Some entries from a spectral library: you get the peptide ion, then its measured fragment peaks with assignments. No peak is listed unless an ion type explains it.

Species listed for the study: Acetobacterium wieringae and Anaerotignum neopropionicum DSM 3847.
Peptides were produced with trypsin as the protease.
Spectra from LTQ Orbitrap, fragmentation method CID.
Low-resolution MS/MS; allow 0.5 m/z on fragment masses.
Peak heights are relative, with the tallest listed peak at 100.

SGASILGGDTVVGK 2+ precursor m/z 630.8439
204.2|10% [y2]
303.2|8% [y3 or b4]
388.2|7% [a5]
398.3|11% [b5-18]
416.1|12% [b5]
501.4|5% [a6]
511.2|31% [b6-18]
529.3|25% [b6]
568.2|12% [b7-18]
586.2|3% [b7]
618.4|16% [y6]
621.9|16% [prec-18^2+]
675.3|16% [y7]
732.4|100% [y8]
845.3|100% [y9]
958.5|20% [y10 or b11]
1045.4|7% [y11]
1057.3|21% [b12]
Match probability: 99%

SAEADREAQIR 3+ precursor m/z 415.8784
131.1|3% [a2]
159.0|8% [b2]
175.1|2% [y1]
444.2|5% [y7^2+]
480.0|27% [y8^2+ or b9^2+]
544.3|100% [y9^2+]
579.9|8% [y10^2+]
Match probability: 99%

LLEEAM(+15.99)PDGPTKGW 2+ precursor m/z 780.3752
262.2|4% [y2]
390.2|4% [y3]
556.0|9% [b5]
588.4|7% [y5]
645.2|22% [y6]
646.3|6% [y6 isotope]
667.4|15% [y12^2+]
675.2|4% [a6]
678.5|11% [b13^2+]
685.2|14% [b6-18]
703.2|44% [b6]
704.4|3% [b6 isotope]
743.3|5% [y7-17]
771.4|13% [prec-18^2+]
839.4|7% [y8-18]
857.4|100% [y8]
858.4|13% [y8 isotope]
915.3|15% [b8]
972.4|4% [b9]
1004.4|19% [y9]
1075.4|14% [y10]
1170.5|15% [b11]
1204.5|20% [y11]
1333.7|10% [y12]
Match probability: 99%